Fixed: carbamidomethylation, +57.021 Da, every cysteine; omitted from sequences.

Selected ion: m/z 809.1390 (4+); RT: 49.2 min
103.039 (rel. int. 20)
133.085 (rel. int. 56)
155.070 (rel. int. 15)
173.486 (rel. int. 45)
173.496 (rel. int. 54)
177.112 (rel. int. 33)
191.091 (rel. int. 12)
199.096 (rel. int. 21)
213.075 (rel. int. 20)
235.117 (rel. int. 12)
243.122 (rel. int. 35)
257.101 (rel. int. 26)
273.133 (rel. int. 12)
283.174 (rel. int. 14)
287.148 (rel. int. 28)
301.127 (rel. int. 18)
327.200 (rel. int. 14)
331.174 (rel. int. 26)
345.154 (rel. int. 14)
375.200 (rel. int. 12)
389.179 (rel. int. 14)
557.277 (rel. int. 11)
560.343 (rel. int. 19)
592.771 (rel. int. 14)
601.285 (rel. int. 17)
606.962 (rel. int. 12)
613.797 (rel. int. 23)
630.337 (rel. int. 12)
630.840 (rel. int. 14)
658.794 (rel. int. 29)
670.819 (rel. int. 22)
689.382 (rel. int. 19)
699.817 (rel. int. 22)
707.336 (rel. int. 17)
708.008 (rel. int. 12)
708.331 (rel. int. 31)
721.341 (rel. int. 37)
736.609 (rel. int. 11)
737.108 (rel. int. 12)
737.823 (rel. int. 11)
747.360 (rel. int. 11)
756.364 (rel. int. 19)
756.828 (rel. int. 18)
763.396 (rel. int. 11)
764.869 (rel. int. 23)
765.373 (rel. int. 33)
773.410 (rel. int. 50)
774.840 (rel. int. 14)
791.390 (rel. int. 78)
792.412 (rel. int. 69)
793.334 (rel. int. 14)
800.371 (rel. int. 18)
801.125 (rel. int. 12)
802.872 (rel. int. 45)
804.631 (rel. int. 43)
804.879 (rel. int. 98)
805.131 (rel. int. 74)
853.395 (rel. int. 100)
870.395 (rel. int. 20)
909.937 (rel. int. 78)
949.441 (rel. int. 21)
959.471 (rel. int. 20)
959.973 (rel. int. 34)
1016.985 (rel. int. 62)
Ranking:
#1 QNKW[Oxidation]ETGNNLDVLTYTNPSYPNLDHQR - 30%
#2 something else - 70%
Observed mass: 3232.527 Da
Peaks accounted for: 331.174: internal KW[Oxidation], 592.771: b10-NH3(2+), 601.285: b10(2+), 606.962: y15(3+), 613.797: y10(2+), 658.794: b11(2+), 670.819: y11(2+), 699.817: b12-NH3(2+), 708.331: b12(2+), 721.341: y12(2+), 756.364: b13-NH3(2+), 764.869: b13(2+), 765.373: b13(2+) iso1, 802.872: y13(2+), 804.631: precursor-H2O(4+), 804.879: precursor-NH3(4+), 805.131: precursor-NH3(4+) iso1, 853.395: y14(2+), 909.937: y15(2+), 959.471: y16(2+), 959.973: y16(2+) iso1, 1016.985: y17(2+)

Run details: The digest was prepared with trypsin. Measured on Orbitrap Fusion (HCD).